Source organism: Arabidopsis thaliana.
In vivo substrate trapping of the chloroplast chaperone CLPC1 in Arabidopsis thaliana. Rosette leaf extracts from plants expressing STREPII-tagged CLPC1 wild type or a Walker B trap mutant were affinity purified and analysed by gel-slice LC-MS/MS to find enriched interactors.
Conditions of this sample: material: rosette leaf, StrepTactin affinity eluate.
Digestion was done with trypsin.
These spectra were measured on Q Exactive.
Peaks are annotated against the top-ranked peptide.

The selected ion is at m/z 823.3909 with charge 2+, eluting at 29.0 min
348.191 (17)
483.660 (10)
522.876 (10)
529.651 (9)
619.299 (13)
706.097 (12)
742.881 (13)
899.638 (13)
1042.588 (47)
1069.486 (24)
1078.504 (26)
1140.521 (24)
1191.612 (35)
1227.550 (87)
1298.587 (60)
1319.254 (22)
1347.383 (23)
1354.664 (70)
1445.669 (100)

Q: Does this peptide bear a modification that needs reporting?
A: Nope.

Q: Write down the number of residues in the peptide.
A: The peptide is 15 residues long.

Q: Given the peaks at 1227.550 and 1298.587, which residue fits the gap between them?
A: With a residue mass of 71.037, alanine (A) matches the gap of 71.037.

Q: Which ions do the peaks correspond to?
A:
y13	1445.669
y11	1227.550
b12	1354.664
y12	1298.587
b11	1191.612
b10	1078.504
y9	1069.486
y10	1140.521
b3	348.191

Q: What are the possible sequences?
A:
  TVFASATERDIYTGD [firm]

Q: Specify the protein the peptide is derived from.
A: Proteasome subunit beta type-1 (PBF1, P42742), residues 187 to 201.